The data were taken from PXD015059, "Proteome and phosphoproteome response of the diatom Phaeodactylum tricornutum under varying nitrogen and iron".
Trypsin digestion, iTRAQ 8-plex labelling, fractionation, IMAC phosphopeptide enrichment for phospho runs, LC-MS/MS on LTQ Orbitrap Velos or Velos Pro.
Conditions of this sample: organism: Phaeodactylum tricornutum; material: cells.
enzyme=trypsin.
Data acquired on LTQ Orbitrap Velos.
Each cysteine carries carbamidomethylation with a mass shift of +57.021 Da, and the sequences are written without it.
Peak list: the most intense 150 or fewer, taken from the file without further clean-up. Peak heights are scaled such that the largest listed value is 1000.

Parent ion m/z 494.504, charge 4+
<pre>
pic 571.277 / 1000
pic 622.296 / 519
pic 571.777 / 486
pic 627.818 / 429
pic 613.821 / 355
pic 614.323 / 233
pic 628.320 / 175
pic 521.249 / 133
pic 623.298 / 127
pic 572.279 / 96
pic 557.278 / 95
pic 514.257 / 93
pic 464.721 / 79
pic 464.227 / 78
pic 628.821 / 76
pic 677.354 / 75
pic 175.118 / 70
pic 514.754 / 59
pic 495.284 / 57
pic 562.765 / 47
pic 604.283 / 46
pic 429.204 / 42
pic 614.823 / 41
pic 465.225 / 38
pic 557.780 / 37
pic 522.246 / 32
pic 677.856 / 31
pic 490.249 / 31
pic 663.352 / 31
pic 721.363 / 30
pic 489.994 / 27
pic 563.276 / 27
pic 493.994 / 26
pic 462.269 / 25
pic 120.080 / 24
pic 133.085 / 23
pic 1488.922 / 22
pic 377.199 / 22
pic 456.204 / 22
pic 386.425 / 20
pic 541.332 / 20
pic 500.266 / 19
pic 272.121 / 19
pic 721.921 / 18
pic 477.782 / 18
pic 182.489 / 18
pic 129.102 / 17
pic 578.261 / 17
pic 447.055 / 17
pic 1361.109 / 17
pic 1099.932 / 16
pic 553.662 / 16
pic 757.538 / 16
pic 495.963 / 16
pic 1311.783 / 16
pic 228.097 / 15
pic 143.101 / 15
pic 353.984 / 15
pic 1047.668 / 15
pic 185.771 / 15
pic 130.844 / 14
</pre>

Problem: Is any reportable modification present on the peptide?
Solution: No reportable modification.

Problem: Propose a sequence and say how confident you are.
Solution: {"RHDRYEAVNLVTGSMAR": 0.99}

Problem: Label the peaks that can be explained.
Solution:
175.118 y1
377.199 y3
464.227 y4
521.249 y5
622.296 y6
721.363 y7
429.204 b6^2
464.721 b7^2
514.257 b8^2
571.277 b9^2
627.818 b10^2
677.354 b11^2
604.283 y6-H2O
456.204 b7-NH3^2
562.765 b9-NH3^2
489.994 precursor-H2O^4
490.249 precursor-NH3^4
465.225 b7^2+i
514.754 b8^2+i
571.777 b9^2+i
572.279 b9^2+2i
623.298 y6+i
628.320 b10^2+i
628.821 b10^2+2i
677.856 b11^2+i